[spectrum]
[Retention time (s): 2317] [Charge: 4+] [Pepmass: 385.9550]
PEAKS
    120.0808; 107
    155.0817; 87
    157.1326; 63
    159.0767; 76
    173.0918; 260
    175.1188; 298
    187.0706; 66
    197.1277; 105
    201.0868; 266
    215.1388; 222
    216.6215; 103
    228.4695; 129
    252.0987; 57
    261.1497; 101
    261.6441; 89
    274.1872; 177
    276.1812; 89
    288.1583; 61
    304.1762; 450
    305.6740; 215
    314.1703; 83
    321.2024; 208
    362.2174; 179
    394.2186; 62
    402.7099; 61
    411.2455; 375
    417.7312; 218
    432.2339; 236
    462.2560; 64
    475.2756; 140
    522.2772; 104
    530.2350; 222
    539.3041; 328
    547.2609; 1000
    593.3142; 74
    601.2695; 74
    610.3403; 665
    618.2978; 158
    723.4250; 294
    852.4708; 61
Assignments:
| m/z | ion |
|---|---|
| 120.0808 | imm F |
| 159.0767 | int DA-CO |
| 173.0918 | int AE-CO |
| 175.1188 | y1 |
| 187.0706 | int DA |
| 201.0868 | int AE |
| 216.6215 | b3 2+ |
| 261.6441 | y4-NH3 2+ |
| 274.1872 | y2 |
| 276.1812 | a2 |
| 304.1762 | b2 |
| 305.6740 | y5 2+ |
| 314.1703 | int AEL |
| 362.2174 | y6 2+ |
| 394.2186 | y3-NH3 |
| 411.2455 | y3 |
| 417.7312 | y7-H2O 2+ |
| 432.2339 | b3 |
| 462.2560 | y8 2+ |
| 522.2772 | y4-NH3 |
| 530.2350 | b4-NH3 |
| 539.3041 | y4 |
| 547.2609 | b4 |
| 593.3142 | y5-NH3 |
| 601.2695 | b5-NH3 |
| 610.3403 | y5 |
| 618.2978 | b5 |
| 723.4250 | y6 |
| 852.4708 | y7 |
Top candidate: RFQDAAELAQHVR (very strong)
Chemical formula: C66H105N23O20; Source protein: Zinc finger protein 580 (ZNF580, Q9UK33); Taxon: Homo sapiens; Order not fixed by the main ion series: R1-F2

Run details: Taxonomy: Homo sapiens. Sample details: strain: HEK-293T; material: nuclear extract; extract: mNeonGreen-Trap immunoprecipitation. Digestion enzyme: trypsin. Mass spectrometer: Orbitrap Exploris 480. Fragmentation method: HCD.